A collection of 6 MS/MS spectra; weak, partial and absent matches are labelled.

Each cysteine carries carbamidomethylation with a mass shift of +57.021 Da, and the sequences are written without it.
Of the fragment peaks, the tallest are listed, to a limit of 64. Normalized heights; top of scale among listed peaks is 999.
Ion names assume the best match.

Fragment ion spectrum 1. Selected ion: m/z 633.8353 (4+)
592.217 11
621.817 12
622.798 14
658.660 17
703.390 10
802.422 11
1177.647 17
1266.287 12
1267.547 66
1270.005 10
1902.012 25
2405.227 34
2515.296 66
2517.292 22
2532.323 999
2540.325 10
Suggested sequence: unassigned

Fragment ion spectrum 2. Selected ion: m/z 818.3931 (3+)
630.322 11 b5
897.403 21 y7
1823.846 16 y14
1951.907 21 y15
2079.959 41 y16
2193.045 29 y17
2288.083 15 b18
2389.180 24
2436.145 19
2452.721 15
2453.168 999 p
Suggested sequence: M(ox)LLQQDLSSYK(hib)FPHLHSCF
Estimated confidence: low
Other contenders: none found

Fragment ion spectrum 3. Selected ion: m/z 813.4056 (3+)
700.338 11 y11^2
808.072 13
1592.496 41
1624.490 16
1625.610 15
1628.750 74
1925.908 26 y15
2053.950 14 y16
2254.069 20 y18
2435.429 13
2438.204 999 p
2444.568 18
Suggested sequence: IATVQHEFLHALGFW(diox)HEQSR
Estimated confidence: very low
Other contenders: none found

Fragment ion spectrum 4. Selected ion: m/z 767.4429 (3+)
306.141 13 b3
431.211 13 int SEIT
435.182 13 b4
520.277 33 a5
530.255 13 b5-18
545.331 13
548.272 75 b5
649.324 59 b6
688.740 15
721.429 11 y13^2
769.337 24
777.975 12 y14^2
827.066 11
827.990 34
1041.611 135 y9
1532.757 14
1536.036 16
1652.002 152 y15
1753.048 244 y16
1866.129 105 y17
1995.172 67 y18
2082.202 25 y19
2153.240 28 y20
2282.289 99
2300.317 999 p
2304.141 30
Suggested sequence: FASEITPITISVK(lac)GKPDVVVK
Estimated confidence: very low
Other contenders: FASEITPITISVKGK(lac)PDVVVK - very low
The site of the modification is ambiguous.

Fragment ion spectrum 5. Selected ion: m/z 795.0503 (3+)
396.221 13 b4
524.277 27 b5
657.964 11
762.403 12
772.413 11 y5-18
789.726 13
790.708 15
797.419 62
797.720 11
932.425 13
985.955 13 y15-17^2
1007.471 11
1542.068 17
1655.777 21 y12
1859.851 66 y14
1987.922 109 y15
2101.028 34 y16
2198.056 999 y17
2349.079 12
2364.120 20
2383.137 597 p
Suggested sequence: ANPIQGFSAKWDYDK(hib)NEWK
Estimated confidence: very low
Other contenders: ANPIQGFSAK(hib)WDYDKNEWK - very low
The site of the modification is ambiguous.

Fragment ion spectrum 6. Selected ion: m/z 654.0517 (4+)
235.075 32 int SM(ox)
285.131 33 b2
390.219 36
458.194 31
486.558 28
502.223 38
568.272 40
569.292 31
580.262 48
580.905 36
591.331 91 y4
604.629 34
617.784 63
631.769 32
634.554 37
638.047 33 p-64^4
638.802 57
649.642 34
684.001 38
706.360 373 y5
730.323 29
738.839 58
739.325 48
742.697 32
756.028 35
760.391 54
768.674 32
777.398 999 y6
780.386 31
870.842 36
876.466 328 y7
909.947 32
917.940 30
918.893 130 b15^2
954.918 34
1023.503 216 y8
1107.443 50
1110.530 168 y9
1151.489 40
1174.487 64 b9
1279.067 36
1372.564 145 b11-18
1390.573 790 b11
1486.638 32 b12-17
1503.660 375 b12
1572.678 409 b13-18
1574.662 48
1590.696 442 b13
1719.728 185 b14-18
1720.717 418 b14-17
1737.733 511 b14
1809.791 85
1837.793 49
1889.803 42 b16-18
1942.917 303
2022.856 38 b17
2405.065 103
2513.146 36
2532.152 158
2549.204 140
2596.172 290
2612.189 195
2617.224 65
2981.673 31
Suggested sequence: FHTVRDEECSELSM(ox)VADK(hib)TEK
Estimated confidence: low
Other contenders: none found

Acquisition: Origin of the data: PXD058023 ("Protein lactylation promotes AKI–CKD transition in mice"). The sample was obtained from Mus musculus. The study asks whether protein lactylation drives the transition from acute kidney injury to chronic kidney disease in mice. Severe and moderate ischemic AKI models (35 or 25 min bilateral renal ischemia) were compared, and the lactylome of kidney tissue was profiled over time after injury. The proteins had been digested by trypsin. The instrument used was timsTOF Pro. These are deconvoluted peaks, so an ion of higher charge, the precursor included, can appear at its 1+ m/z.